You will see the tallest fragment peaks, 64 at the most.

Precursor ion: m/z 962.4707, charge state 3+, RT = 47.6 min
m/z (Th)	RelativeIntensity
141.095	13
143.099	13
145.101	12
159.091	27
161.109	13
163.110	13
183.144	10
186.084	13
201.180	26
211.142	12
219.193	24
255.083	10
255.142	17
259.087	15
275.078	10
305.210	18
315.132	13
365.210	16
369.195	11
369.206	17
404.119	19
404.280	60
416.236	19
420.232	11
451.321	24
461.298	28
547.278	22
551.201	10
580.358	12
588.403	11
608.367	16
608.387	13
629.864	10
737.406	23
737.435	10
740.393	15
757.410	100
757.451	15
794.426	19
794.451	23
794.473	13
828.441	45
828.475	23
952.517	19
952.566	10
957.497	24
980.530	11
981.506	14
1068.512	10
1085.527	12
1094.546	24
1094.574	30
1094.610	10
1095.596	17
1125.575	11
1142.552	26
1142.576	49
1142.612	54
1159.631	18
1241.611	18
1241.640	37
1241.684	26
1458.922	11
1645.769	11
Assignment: [iTRAQ8plex]-VGFEGWNFC[Carbamidomethyl]NEVGQEAPLMGSPR, probability 0.99
Modified residues: an iTRAQ 8-plex tag on the N-terminus and carbamidomethylation on C9 | Monoisotopic mass: 2884.3579 Da | Precursor mass error: +11.2 ppm | Explained intensity: 42% | Backbone bonds with an ion: 13 of 22 | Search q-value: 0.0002 | Residues the ladder does not order: C9-V12, P17-R23
Fragment ions:
757.410,y7+
404.280,b1+
828.441,y8+
1241.640,b8+
461.298,b2+
159.091,W immonium
1142.552,y11+
1094.546,b7+
957.497,y9+
737.406,b4+
404.119,int C[Carbamidomethyl]NE
952.517,a6+
794.426,b5+
305.210,whole tag
255.142,y2-NH3+
608.367,b3+
1085.527,y10+
980.530,b6+
1068.512,y10-NH3+

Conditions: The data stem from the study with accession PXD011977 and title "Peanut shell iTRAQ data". This sample is of Arachis hypogaea origin. Sample details: run type: fraction series; material: shell; extract: high-pH reversed-phase peptide fraction; itraq channels: mixed treatment conditions. Proteins were digested with trypsin. MS instrument: TripleTOF 5600.